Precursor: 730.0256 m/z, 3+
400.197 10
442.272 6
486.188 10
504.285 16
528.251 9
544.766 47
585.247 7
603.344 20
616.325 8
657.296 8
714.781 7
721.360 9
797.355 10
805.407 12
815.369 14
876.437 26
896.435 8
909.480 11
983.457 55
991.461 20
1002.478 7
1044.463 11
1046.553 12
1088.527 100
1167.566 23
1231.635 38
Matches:
1. VYHQEASVSVPDASDVGVNSK	0.99
Mods: none | Monoisotopic mass: 2187.0444 Da | Error: +4.8 ppm | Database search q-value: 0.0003 | Observed mass: 2187.055 Da
Fragment annotation:
- y11, 1088.53
- b9-18, 983.46
- y11^2, 544.77
- y9, 876.44
- y6, 603.34
- y10, 991.46
- y5, 504.29
- b7, 815.37
- y8, 805.41
- b7-18, 797.36
- b3, 400.20
- b4, 528.25
- b8-18, 896.44
- b5, 657.30
- int PDASDV, 585.25

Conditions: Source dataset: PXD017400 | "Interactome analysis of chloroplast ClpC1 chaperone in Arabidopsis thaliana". Species: Arabidopsis thaliana. Experimental condition: material: rosette leaf, StrepTactin affinity eluate. Proteolysis: trypsin. The measurements were made on Q Exactive.